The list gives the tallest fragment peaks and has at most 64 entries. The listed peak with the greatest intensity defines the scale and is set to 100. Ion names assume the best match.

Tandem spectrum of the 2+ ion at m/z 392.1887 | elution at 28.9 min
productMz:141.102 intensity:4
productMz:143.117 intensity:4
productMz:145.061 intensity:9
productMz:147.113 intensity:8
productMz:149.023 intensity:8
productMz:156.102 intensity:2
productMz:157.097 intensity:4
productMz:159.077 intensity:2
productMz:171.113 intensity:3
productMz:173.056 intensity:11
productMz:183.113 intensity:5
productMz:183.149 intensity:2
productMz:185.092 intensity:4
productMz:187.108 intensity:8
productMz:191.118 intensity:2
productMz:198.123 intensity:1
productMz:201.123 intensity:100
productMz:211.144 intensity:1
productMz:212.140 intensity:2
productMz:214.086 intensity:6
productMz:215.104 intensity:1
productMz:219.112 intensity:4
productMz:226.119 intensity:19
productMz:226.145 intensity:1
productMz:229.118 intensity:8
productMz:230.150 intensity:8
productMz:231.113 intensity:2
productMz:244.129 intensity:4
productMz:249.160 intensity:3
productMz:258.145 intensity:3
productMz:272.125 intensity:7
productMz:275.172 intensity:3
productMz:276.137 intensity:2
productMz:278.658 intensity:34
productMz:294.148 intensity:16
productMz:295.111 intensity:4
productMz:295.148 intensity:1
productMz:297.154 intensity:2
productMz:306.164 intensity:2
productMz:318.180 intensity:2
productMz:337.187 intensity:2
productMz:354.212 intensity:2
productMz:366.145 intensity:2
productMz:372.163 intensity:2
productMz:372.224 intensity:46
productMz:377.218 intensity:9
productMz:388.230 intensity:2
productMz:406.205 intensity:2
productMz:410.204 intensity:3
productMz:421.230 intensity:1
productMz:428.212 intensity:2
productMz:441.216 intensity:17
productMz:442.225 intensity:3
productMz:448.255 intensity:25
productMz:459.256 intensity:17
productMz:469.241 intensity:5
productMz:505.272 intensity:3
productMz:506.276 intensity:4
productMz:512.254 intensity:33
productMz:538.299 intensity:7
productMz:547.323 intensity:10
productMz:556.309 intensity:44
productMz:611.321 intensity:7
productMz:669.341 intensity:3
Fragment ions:
147.113,y1 +K
294.148,y2 +M(ox)
441.216,y3 +F
512.254,y4 +A
611.321,y5 +V
306.164,y5(2+)
173.056,b2 +GD
272.125,b3 +V
230.150,y2-64
276.137,y2-18
377.218,y3-64
448.255,y4-64
547.323,y5-64
145.061,a2
244.129,a3
Putative IDs:
* GDVAFM(ox)K (0.99)
Chemical formula: C34H54N8O11S | Monoisotopic mass: 782.3633 Da | Precursor mass error: -0.5 ppm | Share of listed intensity explained: 29% | Backbone bonds with an ion: 5 of 6 | Protein's organism: Mus musculus | Measured neutral mass: 782.363 Da | Residues the ladder does not order: G1-D2

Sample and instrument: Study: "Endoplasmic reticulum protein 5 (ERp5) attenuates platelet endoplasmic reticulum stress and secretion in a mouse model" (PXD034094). Source species: Mus musculus. The study asks how loss of the intracellular protein disulphide isomerase ERp5 (Pdia6) affects platelet ER stress and secretion, using mice with a platelet-specific ERp5 knockout (Pf4Cre+/ERp5fl/fl) and wild-type controls. Platelet lysates and thrombin-activated releasates were profiled by label-free proteomics. Conditions of this sample: genotype: wild type; material: platelet releasate; treatment: thrombin 0.5 U/ml; time: 5 min; sex: male. Proteins were subjected to digestion with trypsin. Instrument used: Q Exactive HF. Fragmentation used: HCD.